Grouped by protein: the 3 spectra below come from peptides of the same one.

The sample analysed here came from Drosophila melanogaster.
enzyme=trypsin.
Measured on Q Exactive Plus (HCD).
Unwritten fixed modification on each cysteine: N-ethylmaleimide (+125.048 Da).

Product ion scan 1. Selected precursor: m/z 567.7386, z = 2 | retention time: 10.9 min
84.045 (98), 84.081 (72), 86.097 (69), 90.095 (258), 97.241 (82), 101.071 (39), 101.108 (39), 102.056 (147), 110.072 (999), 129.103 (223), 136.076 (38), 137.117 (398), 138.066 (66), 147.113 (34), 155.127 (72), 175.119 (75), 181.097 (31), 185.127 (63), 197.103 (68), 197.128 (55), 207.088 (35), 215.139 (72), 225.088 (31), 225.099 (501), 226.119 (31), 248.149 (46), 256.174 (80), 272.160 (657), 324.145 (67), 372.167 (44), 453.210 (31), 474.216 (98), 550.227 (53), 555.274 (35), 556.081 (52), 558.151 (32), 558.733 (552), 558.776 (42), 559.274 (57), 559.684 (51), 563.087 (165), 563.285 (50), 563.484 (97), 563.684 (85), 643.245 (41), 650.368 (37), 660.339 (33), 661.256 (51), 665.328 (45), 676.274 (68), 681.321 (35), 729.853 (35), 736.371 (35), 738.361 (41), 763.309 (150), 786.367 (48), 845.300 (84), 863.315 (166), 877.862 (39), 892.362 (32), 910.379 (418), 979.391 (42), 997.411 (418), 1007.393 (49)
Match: HSFSSDSDSR(+10)
Probability: 99%
Labelled peaks: 185.127 [y1], 272.160 [y2], 474.216 [y4], 676.274 [y6], 763.309 [y7], 910.379 [y8], 997.411 [y9], 225.099 [b2], 372.167 [b3], 661.256 [b6], 863.315 [b8], 892.362 [y8-H2O], 979.391 [y9-H2O], 207.088 [b2-H2O], 643.245 [b6-H2O], 845.300 [b8-H2O], 197.103 [a2], 558.733 [prec-H2O++], 110.072 [immonium H]

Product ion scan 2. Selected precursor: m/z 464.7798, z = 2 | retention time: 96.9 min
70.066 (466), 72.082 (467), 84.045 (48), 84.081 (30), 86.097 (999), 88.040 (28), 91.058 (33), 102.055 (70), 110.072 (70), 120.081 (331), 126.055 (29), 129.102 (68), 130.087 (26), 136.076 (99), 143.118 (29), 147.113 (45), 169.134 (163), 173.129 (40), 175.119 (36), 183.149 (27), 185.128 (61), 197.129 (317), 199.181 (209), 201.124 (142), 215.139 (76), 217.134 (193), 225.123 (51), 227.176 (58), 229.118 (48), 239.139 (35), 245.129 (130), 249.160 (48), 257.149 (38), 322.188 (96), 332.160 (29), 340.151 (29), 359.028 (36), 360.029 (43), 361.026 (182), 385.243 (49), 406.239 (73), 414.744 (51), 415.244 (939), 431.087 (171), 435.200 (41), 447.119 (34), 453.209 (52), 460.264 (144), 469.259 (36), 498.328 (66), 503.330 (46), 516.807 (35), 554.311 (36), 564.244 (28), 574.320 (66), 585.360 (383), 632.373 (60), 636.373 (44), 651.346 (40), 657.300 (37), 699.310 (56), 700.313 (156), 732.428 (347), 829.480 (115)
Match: VPFSLSLR(+10)
Probability: 99%
Labelled peaks: 185.128 [y1], 385.243 [y3], 498.328 [y4], 585.360 [y5], 732.428 [y6], 829.480 [y7], 415.244 [y7++], 197.129 [b2], 406.239 [y7-H2O++], 169.134 [a2], 173.129 [int(SL-CO)], 201.124 [int(SL)], 217.134 [int(PF-CO)], 245.129 [int(PF)], 332.160 [int(PFS)], 70.066 [immonium P], 72.082 [immonium V], 86.097 [immonium L/I], 120.081 [immonium F]

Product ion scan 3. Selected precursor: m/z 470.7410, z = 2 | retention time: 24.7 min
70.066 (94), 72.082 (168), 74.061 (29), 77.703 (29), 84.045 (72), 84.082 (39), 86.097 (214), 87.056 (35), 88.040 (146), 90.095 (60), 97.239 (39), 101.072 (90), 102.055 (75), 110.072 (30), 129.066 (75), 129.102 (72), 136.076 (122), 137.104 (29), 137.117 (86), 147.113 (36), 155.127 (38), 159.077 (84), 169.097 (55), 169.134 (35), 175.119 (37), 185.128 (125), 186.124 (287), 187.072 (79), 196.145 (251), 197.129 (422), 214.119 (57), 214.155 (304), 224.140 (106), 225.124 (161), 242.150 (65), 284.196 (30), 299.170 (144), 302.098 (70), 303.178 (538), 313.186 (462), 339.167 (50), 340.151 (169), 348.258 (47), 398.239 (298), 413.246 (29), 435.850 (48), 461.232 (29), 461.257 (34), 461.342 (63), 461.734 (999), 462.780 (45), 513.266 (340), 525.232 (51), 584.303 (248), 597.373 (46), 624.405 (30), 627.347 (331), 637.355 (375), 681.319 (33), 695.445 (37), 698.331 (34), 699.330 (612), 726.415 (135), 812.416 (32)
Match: QIDADVNR(+10)
Probability: 99%
Labelled peaks: 185.128 [y1], 299.170 [y2], 398.239 [y3], 513.266 [y4], 584.303 [y5], 699.330 [y6], 812.416 [y7], 242.150 [b2], 681.319 [y6-H2O], 224.140 [b2-H2O], 225.124 [b2-NH3], 339.167 [b3-H2O], 340.151 [b3-NH3], 525.232 [b5-H2O], 101.072 [a1], 214.155 [a2], 461.734 [prec-H2O++], 159.077 [int(DA-CO)], 186.124 [int(VN-CO)], 187.072 [int(DA)], 214.119 [int(VN)], 302.098 [int(DAD)], 72.082 [immonium V], 84.045 [immonium Q-NH3], 86.097 [immonium L/I], 87.056 [immonium N], 88.040 [immonium D]

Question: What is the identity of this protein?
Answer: Related to the N terminus of tre oncogene, isoform A (RN-tre, A1Z9K4).

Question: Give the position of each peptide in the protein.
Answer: QIDADVNR (146-153), VPFSLSLR (279-286), HSFSSDSDSR (498-507).

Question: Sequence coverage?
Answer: 5%, that is 26 of 571 residues.